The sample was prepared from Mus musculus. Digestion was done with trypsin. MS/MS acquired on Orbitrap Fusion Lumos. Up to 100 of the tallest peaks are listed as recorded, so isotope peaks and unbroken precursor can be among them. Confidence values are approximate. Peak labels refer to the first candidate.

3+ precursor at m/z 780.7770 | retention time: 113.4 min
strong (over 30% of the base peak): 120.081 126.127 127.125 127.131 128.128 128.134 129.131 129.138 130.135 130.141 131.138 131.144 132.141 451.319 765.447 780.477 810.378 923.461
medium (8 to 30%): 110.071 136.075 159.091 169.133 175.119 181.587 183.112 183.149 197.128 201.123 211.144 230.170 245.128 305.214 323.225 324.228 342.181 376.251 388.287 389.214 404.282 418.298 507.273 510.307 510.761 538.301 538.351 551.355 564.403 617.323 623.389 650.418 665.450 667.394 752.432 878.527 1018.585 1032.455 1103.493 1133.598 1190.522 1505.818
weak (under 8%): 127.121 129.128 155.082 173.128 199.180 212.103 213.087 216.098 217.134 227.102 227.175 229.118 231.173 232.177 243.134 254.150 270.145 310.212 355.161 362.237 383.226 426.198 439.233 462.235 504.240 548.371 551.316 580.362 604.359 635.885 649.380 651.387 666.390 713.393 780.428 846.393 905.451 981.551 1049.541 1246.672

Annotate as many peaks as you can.
126.127 -> tag reporter, 127.121 -> tag reporter, 127.125 -> tag reporter, 127.131 -> tag reporter, 128.128 -> tag reporter, 128.134 -> tag reporter, 129.128 -> tag reporter, 129.131 -> tag reporter, 129.138 -> tag reporter, 130.135 -> tag reporter, 130.141 -> tag reporter, 131.138 -> tag reporter, 131.144 -> tag reporter, 132.141 -> tag reporter, 305.214 -> intact tag, 324.228 -> int(IPL), 451.319 -> y1, 507.273 -> b2, 538.351 -> y2, 604.359 -> y8++, 649.380 -> y3-H2O, 667.394 -> y3, 810.378 -> b5, 905.451 -> b6-H2O, 923.461 -> b6, 981.551 -> y6, 1133.598 -> b8, 1246.672 -> b9

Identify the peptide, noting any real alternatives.
(+304.21)-SDTSDIPLLLSQVESK(+304.21)
Est. probability: 99%
Competing matches: none found

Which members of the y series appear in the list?
y1, y2, y3, y6 and y8.